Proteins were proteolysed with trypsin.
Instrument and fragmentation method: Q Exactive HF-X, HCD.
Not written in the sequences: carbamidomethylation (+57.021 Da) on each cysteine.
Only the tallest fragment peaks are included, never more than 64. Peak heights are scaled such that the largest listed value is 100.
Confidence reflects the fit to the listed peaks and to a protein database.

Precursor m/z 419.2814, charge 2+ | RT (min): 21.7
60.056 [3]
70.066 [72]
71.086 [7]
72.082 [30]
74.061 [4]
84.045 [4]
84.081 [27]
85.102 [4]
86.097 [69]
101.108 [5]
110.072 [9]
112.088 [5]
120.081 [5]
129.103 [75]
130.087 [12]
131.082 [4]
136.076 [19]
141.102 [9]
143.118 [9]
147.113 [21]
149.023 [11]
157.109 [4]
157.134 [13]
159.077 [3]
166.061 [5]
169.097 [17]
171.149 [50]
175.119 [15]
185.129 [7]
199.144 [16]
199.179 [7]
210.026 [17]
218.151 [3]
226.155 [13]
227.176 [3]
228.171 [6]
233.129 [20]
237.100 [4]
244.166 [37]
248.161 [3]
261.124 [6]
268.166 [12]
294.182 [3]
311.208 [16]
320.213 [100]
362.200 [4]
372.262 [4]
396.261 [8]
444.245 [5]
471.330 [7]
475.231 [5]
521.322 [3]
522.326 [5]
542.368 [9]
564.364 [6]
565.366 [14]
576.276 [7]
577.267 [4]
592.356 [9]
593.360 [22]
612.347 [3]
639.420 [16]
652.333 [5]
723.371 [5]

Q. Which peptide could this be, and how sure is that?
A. VVPAVKPK
Posterior probability: 99%

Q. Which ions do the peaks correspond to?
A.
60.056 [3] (unassigned)
70.066 [72] (imm(P))
71.086 [7] (unassigned)
72.082 [30] (imm(V))
74.061 [4] (unassigned)
84.045 [4] (unassigned)
84.081 [27] (imm(K-NH3))
85.102 [4] (unassigned)
86.097 [69] (unassigned)
101.108 [5] (imm(K))
110.072 [9] (unassigned)
112.088 [5] (unassigned)
120.081 [5] (unassigned)
129.103 [75] (y1-H2O)
130.087 [12] (y1-NH3)
131.082 [4] (unassigned)
136.076 [19] (unassigned)
141.102 [9] (int PA-CO)
143.118 [9] (unassigned)
147.113 [21] (y1)
149.023 [11] (unassigned)
157.109 [4] (unassigned)
157.134 [13] (unassigned)
159.077 [3] (unassigned)
166.061 [5] (unassigned)
169.097 [17] (int PA)
171.149 [50] (a2)
175.119 [15] (unassigned)
185.129 [7] (unassigned)
199.144 [16] (b2)
199.179 [7] (unassigned)
210.026 [17] (unassigned)
218.151 [3] (unassigned)
226.155 [13] (y2-H2O)
227.176 [3] (unassigned)
228.171 [6] (int VK)
233.129 [20] (unassigned)
237.100 [4] (unassigned)
244.166 [37] (y2)
248.161 [3] (unassigned)
261.124 [6] (unassigned)
268.166 [12] (int VPA)
294.182 [3] (unassigned)
311.208 [16] (unassigned)
320.213 [100] (y6(2+))
362.200 [4] (unassigned)
372.262 [4] (y3)
396.261 [8] (int PAVK)
444.245 [5] (unassigned)
471.330 [7] (y4)
475.231 [5] (unassigned)
521.322 [3] (unassigned)
522.326 [5] (unassigned)
542.368 [9] (y5)
564.364 [6] (unassigned)
565.366 [14] (unassigned)
576.276 [7] (unassigned)
577.267 [4] (unassigned)
592.356 [9] (unassigned)
593.360 [22] (unassigned)
612.347 [3] (unassigned)
639.420 [16] (y6)
652.333 [5] (unassigned)
723.371 [5] (unassigned)

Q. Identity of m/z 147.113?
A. At m/z 147.113 the ion is y1, which denotes the last residue (K), charge 1+.

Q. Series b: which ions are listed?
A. b2.

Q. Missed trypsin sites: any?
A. Missed sites: 0.

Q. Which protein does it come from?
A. Nodulation protein E (KAS, D8LRQ2), residues 459 to 466.